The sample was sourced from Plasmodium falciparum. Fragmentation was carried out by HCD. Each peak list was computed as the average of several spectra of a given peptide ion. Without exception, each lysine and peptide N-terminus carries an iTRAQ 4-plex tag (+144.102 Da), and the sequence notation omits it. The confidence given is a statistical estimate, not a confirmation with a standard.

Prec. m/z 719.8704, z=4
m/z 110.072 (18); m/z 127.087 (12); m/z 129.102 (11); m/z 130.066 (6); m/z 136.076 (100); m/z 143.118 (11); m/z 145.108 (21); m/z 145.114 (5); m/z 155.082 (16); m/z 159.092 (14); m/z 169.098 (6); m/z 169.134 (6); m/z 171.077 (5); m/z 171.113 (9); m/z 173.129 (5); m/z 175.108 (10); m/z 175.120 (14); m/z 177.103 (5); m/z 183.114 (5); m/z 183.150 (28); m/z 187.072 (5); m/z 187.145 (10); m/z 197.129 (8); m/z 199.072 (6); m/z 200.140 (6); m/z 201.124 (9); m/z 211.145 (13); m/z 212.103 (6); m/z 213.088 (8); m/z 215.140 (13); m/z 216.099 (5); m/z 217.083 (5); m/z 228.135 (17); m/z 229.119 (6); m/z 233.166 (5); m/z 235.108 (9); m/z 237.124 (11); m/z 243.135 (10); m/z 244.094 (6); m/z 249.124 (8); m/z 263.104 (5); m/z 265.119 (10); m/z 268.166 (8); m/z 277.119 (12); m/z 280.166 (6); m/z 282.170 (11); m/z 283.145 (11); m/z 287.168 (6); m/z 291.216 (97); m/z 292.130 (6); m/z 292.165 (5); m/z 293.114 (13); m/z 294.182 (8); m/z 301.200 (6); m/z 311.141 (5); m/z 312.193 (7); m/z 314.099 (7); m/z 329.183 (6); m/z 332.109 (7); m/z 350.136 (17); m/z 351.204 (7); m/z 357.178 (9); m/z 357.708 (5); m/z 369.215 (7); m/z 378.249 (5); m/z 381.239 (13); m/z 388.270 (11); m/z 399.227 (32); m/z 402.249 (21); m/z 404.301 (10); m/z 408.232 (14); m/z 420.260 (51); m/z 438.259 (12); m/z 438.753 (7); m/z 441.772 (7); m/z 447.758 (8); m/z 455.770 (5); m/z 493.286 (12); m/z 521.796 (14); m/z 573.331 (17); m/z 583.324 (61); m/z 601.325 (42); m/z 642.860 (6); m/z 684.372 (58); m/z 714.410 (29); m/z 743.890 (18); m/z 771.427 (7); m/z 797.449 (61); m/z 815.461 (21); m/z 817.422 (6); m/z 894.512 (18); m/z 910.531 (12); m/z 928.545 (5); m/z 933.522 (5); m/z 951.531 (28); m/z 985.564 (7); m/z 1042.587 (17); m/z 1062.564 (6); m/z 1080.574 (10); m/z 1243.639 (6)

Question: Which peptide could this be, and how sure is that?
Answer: HVGYLTIGGIESDFYEGPLTYEK (99%)

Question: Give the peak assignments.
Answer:
immonium H 110.072
int. GP-CO 127.087
immonium Y 136.076
int. IG-CO 143.118
intact tag 145.108
int. GP 155.082
int. IG 171.113
int. PL-CO 183.150
int. EG 187.072
int. LT-CO 187.145
int. LT-H2O 197.129
int. ES-H2O 199.072
int. PL 211.145
int. LT 215.140
int. ES 217.083
int. IGG 228.135
int. DF-CO 235.108
int. TY-CO 237.124
int. IE 243.135
int. DF 263.104
int. TY 265.119
int. GPL 268.166
b1 282.170
int. FY-CO 283.145
y1 291.216
y3 2+ 292.165
int. YE 293.114
int. PLT-H2O 294.182
int. FY 311.141
int. PLT 312.193
int. ESD-H2O 314.099
int. TIGG 329.183
int. ESD 332.109
int. SDF 350.136
int. GGIE 357.178
b5 2+ 357.708
int. GPLT 369.215
b2 381.239
y2-H2O 402.249
b6 2+ 408.232
y2 420.260
b3 438.259
y6-H2O 2+ 438.753
y6 2+ 447.758
b7-H2O 2+ 455.770
b8 2+ 493.286
b9 2+ 521.796
a4 573.331
y3 583.324
b4 601.325
b11 2+ 642.860
y4 684.372
b5 714.410
b13 2+ 743.890
y5 797.449
b6 815.461
b14 2+ 817.422
y6 894.512
b7-H2O 910.531
b7 928.545
y7-H2O 933.522
y7 951.531
b8 985.564
b9 1042.587
y8-H2O 1062.564
y8 1080.574
y9 1243.639

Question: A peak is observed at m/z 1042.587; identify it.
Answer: The m/z 1042.587 peak is b9, meaning the first 9 residues (HVGYLTIGG), charge 1+.

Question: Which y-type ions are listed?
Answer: y1, y2, y3, y4, y5, y6, y7, y8 and y9.